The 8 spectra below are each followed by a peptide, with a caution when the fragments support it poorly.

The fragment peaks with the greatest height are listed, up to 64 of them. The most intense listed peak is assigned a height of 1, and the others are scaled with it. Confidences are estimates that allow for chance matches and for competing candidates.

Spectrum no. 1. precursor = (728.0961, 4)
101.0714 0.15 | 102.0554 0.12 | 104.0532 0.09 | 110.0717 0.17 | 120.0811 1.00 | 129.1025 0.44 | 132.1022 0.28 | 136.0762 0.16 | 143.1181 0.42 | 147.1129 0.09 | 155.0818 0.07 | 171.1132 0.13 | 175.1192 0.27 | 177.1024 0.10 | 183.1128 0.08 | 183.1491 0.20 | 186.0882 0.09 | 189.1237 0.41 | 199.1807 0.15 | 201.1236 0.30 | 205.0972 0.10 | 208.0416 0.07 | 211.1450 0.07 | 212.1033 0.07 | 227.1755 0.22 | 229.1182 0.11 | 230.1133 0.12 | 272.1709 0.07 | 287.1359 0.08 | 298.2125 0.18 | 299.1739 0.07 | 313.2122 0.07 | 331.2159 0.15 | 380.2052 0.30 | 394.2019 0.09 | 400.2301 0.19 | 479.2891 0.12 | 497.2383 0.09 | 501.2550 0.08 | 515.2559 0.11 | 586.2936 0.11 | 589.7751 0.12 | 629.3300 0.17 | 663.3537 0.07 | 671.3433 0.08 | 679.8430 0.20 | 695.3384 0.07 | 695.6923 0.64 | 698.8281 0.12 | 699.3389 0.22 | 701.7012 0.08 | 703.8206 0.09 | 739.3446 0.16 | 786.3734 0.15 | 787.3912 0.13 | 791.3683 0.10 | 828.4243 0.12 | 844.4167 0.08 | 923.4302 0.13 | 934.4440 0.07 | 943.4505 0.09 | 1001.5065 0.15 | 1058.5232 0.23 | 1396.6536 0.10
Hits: unknown

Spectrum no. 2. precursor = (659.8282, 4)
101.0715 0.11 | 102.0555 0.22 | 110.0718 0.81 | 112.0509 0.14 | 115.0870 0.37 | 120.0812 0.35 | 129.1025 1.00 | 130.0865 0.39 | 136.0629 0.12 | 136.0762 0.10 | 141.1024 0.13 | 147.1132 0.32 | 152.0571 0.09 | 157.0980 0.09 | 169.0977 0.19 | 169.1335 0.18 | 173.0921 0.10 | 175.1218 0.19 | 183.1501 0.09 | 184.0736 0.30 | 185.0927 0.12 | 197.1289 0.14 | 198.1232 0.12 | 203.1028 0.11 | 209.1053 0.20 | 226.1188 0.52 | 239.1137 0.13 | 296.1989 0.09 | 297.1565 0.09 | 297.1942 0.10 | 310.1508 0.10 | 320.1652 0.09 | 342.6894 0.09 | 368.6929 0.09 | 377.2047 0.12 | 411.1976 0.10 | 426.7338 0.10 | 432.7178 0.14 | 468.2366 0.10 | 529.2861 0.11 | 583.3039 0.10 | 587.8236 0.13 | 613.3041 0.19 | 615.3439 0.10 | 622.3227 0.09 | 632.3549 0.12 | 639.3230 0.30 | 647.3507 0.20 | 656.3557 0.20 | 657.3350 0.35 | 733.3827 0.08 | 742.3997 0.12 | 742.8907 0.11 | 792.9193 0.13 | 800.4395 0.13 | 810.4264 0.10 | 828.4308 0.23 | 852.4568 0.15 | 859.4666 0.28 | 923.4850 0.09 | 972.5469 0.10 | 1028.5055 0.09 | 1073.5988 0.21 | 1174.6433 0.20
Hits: unknown

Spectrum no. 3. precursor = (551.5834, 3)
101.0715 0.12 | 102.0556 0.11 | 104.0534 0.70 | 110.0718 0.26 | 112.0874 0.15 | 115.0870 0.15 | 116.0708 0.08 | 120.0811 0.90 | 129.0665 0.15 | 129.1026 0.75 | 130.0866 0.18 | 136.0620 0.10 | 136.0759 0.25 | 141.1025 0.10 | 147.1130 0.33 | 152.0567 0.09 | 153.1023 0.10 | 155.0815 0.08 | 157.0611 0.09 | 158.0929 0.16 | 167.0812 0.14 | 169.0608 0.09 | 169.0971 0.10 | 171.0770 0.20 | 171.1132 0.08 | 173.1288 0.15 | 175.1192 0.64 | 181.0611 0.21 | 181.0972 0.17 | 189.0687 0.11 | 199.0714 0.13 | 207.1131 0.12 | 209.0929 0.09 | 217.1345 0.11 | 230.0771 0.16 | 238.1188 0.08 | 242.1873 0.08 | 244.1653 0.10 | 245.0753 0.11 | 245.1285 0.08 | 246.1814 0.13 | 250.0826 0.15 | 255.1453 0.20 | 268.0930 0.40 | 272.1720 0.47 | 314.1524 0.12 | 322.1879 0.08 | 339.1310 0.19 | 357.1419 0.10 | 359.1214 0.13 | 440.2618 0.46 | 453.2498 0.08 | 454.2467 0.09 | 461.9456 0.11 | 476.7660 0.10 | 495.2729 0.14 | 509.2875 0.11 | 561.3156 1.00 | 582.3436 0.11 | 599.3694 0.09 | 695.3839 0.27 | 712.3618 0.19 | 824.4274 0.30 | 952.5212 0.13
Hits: {"MGGDELKESVS[Phospho]PAPR": 0.75, "MGGDELKES[Phospho]VSPAPR": 0.25}
The peaks do not settle the modification site.
Annotated peaks for the first candidate: immonium E at 102.06 | immonium M at 104.05 | immonium R-NH3 at 112.09 | y1-NH3 at 158.09 | y1 at 175.12 | b2 at 189.07 | internal GGD at 230.08 | y2-NH3 at 255.15 | y2 at 272.17 | internal GGDE at 359.12 | y4 at 440.26 | y9-H3PO4^2 at 476.77 | y5-H3PO4 at 509.29 | y7-H3PO4 at 695.38 | y14-H3PO4^2 at 712.36 | y8-H3PO4 at 824.43 | y9-H3PO4 at 952.52

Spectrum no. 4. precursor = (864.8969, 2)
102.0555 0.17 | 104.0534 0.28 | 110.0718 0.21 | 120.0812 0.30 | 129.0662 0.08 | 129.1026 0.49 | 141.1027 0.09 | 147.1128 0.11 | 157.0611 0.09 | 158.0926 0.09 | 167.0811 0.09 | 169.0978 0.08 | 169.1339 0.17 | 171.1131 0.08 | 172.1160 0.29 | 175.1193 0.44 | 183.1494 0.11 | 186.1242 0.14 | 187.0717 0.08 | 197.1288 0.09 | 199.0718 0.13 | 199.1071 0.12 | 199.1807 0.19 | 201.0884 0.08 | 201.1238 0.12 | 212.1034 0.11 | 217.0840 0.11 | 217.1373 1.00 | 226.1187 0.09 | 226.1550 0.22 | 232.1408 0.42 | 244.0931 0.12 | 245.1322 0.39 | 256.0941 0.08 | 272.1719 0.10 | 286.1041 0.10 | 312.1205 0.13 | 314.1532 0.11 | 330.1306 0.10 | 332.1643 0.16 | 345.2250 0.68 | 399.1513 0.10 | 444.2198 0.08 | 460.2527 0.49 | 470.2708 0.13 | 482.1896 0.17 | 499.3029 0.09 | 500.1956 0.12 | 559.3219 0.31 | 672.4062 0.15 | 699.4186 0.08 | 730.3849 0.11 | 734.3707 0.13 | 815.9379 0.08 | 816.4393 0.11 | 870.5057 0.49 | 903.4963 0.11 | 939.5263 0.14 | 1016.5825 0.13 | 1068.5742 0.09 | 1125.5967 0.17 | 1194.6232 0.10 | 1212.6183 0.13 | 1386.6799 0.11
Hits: {"MLSSSGES[Phospho]PTLVDLGR": 0.99}
Annotated peaks: immonium E at 102.06 | immonium M at 104.05 | y1-NH3 at 158.09 | internal LG at 171.11 | y1 at 175.12 | internal GE at 187.07 | internal PT at 199.11 | internal LS at 201.12 | a2 at 217.14 | y2 at 232.14 | b2 at 245.13 | b3-H2O at 314.15 | b3 at 332.16 | y3 at 345.23 | y4 at 460.25 | y9-H3PO4^2 at 470.27 | y5 at 559.32 | y6 at 672.41 | y8 at 870.51 | y9-H3PO4 at 939.53 | y10-H3PO4 at 1068.57 | y11-H3PO4 at 1125.60 | y12-H3PO4 at 1212.62 | y14-H3PO4 at 1386.68

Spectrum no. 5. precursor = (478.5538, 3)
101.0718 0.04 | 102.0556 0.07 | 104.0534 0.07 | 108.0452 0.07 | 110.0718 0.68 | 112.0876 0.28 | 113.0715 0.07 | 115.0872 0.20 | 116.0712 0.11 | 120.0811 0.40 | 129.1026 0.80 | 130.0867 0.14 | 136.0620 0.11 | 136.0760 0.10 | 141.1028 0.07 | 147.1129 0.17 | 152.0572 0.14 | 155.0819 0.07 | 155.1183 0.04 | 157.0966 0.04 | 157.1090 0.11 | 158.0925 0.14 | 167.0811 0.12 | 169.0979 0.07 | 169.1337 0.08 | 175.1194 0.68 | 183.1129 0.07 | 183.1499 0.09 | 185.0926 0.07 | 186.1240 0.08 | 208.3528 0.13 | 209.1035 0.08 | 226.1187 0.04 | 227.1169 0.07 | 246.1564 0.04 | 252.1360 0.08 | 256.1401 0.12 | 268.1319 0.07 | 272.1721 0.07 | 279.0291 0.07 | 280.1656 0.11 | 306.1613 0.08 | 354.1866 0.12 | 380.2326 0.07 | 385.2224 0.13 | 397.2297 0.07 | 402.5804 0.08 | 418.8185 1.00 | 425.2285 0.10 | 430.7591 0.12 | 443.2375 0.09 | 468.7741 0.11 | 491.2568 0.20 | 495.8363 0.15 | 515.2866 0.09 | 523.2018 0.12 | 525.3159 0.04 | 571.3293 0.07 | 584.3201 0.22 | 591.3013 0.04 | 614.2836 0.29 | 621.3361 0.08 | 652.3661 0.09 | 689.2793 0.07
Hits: unassigned

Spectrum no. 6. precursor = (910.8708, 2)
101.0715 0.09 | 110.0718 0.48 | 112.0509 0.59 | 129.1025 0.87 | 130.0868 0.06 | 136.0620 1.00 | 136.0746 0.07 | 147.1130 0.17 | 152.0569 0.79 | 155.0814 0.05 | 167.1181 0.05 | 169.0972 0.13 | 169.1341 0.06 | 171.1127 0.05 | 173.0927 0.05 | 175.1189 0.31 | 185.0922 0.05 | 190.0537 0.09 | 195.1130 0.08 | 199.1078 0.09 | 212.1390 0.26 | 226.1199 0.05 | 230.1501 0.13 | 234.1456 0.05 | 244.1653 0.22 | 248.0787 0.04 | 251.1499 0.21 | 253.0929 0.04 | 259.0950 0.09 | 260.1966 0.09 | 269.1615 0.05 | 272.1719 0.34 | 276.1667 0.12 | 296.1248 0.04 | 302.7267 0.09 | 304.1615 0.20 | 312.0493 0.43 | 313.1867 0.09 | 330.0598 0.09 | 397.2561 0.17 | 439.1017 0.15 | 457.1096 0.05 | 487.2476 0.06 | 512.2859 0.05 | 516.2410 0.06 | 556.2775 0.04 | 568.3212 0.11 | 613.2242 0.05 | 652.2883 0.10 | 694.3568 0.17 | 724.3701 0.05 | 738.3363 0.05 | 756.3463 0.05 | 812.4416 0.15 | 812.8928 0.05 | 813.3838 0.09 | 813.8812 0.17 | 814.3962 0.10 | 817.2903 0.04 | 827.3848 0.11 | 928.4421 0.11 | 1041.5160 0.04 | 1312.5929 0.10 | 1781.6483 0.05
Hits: {"KTT[Phospho]SDS[Phospho]LTAEDDHLK": 0.65, "KTT[Phospho]S[Phospho]DSLTAEDDHLK": 0.15, "KTTS[Phospho]DS[Phospho]LTAEDDHLK": 0.10, "KT[Phospho]TSDS[Phospho]LTAEDDHLK": 0.05}
The peaks do not settle the modification site.
Annotated peaks for the first candidate: immonium H at 110.07 | y1-H2O at 129.10 | y1-NH3 at 130.09 | y1 at 147.11 | b2-H2O at 212.14 | b2 at 230.15 | y2 at 260.20 | b3-H3PO4 at 313.19 | y3 at 397.26 | y4 at 512.29 | b5 at 613.22 | y6-H2O at 738.34 | y6 at 756.35 | y7 at 827.38 | y8 at 928.44 | y9 at 1041.52 | y12-H3PO4 at 1312.59

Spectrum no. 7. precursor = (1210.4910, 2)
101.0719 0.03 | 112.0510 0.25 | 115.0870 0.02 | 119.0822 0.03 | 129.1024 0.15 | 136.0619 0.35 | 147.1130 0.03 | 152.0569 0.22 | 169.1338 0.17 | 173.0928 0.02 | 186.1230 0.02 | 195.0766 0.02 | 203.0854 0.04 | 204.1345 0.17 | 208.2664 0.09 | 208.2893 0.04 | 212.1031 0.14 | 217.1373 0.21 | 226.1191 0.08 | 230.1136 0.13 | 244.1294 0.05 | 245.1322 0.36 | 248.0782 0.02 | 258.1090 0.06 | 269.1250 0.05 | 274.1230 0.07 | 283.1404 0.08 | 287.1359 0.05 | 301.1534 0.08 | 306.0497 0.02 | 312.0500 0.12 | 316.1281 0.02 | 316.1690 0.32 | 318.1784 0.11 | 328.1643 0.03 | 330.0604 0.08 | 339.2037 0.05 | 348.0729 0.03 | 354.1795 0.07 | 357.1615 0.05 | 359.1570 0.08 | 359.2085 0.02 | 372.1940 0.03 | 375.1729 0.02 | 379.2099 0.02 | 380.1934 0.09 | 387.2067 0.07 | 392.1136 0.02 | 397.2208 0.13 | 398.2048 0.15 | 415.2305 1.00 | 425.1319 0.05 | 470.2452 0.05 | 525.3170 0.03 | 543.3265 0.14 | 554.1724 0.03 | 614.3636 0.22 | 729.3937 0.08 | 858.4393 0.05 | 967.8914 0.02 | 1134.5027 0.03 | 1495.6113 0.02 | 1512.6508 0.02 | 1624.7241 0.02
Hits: unidentified

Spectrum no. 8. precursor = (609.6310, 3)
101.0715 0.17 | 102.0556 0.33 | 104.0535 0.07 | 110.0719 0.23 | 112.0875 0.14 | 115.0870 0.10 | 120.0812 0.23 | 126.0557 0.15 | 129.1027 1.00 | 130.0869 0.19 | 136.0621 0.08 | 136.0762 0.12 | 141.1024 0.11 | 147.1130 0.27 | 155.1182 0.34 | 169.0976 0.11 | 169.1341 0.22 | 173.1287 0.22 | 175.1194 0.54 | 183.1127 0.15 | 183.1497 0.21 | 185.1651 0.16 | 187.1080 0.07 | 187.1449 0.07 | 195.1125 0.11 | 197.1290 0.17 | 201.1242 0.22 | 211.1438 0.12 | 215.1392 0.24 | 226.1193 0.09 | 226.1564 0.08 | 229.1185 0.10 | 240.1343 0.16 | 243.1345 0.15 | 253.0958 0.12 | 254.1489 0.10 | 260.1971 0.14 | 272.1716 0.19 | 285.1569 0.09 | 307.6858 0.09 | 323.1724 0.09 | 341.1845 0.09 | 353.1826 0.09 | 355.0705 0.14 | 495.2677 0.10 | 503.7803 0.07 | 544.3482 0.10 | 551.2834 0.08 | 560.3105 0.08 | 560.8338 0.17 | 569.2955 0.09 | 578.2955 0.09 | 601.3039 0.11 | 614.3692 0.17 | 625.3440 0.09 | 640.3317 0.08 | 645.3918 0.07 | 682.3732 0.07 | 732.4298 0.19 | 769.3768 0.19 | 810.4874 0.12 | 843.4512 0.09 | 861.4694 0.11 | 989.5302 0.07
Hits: {"S[Phospho]IGTIDAEVESTGNILK": 0.70, "SIGT[Phospho]IDAEVESTGNILK": 0.30}
The peaks do not settle the modification site.
Annotated peaks for the first candidate: immonium E at 102.06 | y1-H2O at 129.10 | y1-NH3 at 130.09 | y1 at 147.11 | b2-H3PO4 at 183.11 | y3^2 at 187.14 | b3-H3PO4 at 240.13 | a2 at 253.10 | y2 at 260.20 | internal GNI at 285.16 | b4-H3PO4 at 341.18 | y5 at 544.35 | b6-H3PO4 at 569.30 | b7-H3PO4 at 640.33 | y6 at 645.39 | y7 at 732.43 | b8-H3PO4 at 769.38 | y8-H2O at 843.45 | y8 at 861.47

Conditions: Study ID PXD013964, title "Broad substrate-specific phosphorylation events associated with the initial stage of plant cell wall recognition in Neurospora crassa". The sample under study is from Neurospora crassa. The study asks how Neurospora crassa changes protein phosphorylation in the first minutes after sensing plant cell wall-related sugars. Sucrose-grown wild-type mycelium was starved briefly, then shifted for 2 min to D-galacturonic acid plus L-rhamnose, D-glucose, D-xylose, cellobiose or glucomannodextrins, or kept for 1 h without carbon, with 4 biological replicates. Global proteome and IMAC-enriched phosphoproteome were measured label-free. The mass spectrometer was Q Exactive.